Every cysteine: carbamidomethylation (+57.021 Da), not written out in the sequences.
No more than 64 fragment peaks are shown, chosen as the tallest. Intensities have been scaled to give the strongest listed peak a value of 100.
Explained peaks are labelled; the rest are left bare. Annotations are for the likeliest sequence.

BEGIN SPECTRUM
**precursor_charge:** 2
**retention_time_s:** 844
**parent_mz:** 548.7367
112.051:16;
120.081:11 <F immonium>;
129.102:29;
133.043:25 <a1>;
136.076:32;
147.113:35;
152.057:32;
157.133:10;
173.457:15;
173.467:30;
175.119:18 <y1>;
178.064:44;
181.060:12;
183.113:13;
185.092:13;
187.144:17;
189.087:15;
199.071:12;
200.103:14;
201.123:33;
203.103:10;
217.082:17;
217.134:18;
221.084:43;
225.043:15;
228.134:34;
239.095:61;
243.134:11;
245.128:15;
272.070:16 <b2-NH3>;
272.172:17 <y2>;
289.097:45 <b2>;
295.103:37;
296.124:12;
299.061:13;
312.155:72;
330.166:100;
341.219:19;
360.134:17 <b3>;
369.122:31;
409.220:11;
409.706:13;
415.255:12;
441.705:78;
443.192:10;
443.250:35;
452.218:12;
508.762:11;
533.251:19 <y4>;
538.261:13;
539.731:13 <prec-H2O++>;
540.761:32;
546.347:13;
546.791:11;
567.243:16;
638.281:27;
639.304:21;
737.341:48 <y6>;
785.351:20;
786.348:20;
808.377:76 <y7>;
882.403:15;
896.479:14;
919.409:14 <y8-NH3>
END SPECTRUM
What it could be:
#1 CQAGFCTPR | 0.99
Elemental formula: C44H69N15O14S2
Theoretical neutral mass: 1095.4590 Da
Share of listed intensity explained: 20%
Backbone bonds with an ion: 5 of 8
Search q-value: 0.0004
Precursor neutral mass: 1095.459 Da

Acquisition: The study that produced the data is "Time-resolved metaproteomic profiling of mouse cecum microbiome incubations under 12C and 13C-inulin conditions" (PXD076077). Proteins were subjected to digestion with trypsin. MS2 spectra: HCD, acquired on Orbitrap Fusion.